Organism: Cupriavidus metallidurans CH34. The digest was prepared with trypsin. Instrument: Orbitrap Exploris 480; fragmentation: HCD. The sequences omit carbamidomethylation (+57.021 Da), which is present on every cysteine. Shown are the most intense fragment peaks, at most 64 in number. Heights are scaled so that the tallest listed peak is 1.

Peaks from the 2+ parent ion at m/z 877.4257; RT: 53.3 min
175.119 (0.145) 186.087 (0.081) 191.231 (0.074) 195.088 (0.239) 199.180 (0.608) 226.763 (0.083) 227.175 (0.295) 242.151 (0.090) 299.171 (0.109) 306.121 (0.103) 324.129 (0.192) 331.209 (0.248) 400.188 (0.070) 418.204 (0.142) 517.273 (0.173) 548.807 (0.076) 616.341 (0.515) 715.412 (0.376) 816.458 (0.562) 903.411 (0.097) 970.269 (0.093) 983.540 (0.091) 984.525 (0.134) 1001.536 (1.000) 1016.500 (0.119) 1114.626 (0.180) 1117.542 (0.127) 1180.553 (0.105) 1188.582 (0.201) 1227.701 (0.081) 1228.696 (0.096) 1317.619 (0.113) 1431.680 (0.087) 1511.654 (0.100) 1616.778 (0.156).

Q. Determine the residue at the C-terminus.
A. That is arginine (R).

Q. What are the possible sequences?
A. HGELEATLAEQEDGVR [99%]

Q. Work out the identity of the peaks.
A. 331.209: y3 | 195.088: b2 | 1188.582: y11 | 324.129: b3 | 1616.778: y15 | 175.119: y1 | 1117.542: y10 | 1016.500: y9 | 1317.619: y12 | 306.121: b3-H2O | 903.411: y8

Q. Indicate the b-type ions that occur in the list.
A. b2 and b3.